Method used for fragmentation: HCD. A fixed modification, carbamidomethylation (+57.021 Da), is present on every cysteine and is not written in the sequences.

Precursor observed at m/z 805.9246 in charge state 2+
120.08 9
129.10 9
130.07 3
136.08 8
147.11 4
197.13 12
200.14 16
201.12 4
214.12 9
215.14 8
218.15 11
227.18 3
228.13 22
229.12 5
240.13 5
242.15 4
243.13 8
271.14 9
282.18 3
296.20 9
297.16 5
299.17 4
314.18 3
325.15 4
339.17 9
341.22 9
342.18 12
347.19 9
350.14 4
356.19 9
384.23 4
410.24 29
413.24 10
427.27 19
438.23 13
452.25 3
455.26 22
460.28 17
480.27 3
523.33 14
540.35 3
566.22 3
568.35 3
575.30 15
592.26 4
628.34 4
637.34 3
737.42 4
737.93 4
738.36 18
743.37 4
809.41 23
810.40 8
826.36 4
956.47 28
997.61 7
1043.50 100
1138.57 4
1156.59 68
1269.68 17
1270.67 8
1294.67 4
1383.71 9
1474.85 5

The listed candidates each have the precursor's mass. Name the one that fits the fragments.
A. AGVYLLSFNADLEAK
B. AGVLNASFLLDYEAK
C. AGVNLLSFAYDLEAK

Answer: C

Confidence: 99%
Peak assignments: 120.08 = immonium F, 129.10 = y1-H2O, 136.08 = immonium Y, 147.11 = y1, 200.14 = a3, 201.12 = y2-NH3, 214.12 = internal VN, 215.14 = internal LE-CO, 218.15 = y2, 227.18 = internal LL, 228.13 = b3, 229.12 = internal DL, 243.13 = internal LE, 271.14 = internal GVN, 325.15 = b4-NH3, 341.22 = internal NLL, 342.18 = b4, 347.19 = y3, 350.14 = internal AYD, 384.23 = internal GVNL, 427.27 = a5, 438.23 = b5-NH3, 455.26 = b5, 460.28 = y4, 540.35 = a6, 568.35 = b6, 575.30 = y5, 738.36 = y6, 809.41 = y7, 956.47 = y8, 1043.50 = y9, 1138.57 = y10-H2O, 1156.59 = y10, 1269.68 = y11, 1383.71 = y12